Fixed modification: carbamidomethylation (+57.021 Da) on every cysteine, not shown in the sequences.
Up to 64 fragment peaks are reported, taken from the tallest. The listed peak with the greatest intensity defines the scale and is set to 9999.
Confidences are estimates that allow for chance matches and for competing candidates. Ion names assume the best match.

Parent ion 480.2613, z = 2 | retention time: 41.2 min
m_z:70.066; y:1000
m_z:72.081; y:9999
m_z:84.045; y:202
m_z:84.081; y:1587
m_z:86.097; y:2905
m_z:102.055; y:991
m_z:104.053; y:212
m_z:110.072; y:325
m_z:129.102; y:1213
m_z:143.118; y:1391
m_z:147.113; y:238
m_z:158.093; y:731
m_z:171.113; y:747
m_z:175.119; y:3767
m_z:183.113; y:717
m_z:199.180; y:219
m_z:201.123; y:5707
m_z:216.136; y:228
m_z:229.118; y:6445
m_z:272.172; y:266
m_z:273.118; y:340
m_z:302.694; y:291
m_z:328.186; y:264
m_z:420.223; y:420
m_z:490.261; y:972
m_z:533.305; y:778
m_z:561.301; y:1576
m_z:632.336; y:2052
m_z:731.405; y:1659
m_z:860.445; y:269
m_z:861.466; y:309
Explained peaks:
72.08,immonium V
229.12,b(2)
201.12,a(2)
175.12,y(1)
86.10,immonium L/I
632.34,y(6)
731.41,y(7)
561.30,y(5)
143.12,int(VA-CO)
102.06,immonium E
490.26,y(4)
171.11,int(VA)
158.09,y(1)-NH3
273.12,y(2)-NH3
860.45,y(8)
328.19,b(3)
84.05,immonium E-H2O
Interpretation: VEVAASLDR
How sure: confident, 99%
Modifications: none
Share of listed intensity explained: 84%
Protein match: DNA-directed RNA polymerase subunit beta' (rpoC, A0A147F9T3)
Position in protein: 690-698
Observed mass: 958.508 Da

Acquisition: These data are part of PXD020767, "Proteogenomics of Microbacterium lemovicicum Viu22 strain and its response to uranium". The specimen is from Microbacterium sp. LEw-1055. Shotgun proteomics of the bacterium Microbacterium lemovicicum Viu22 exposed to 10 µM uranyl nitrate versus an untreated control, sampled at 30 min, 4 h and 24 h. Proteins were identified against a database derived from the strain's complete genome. Cleavage enzyme: trypsin. The spectra were recorded on Q Exactive HF.